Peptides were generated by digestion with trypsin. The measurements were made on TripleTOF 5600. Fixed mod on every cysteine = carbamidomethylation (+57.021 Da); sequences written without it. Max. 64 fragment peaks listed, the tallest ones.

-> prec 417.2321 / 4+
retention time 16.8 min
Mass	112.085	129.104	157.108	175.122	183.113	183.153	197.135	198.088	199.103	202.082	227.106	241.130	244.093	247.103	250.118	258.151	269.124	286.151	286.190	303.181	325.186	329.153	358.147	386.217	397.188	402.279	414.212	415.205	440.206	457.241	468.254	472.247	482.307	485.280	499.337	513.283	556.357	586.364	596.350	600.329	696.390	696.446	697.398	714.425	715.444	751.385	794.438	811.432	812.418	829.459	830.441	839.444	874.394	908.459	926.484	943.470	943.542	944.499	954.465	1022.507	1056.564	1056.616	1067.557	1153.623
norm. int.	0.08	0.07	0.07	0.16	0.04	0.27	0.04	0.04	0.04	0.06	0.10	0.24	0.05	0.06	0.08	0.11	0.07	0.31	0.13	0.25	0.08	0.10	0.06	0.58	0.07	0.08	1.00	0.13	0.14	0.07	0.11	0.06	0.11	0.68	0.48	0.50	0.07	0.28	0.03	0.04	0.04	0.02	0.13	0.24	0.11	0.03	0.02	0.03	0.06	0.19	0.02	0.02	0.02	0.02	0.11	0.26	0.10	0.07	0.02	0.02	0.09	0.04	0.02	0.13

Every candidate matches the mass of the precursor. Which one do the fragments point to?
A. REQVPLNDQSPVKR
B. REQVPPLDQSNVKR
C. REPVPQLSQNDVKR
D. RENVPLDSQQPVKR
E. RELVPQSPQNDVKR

A fits best. Tally of matched b and y ions: 12 for A, 8 for B, 3 for C, 4 for D and 4 for E.

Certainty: 0.99
Explained peaks: y1-H2O (157.108) | y1 (175.122) | DQ internal (244.093) | a2 (258.151) | b2-NH3 (269.124) | b2 (286.151) | y2-NH3 (286.190) | QVP internal (325.186) | a3 (386.217) | b3-NH3 (397.188) | y3 (402.279) | b3 (414.212) | y8^2+ (472.247) | y4-NH3 (482.307) | a4 (485.280) | y4 (499.337) | b4 (513.283) | y5 (586.364) | y6-NH3 (697.398) | y6 (714.425) | y7-H2O (811.432) | y7-NH3 (812.418) | y7 (829.459) | y8-NH3 (926.484) | y9 (1056.564) | y10 (1153.623)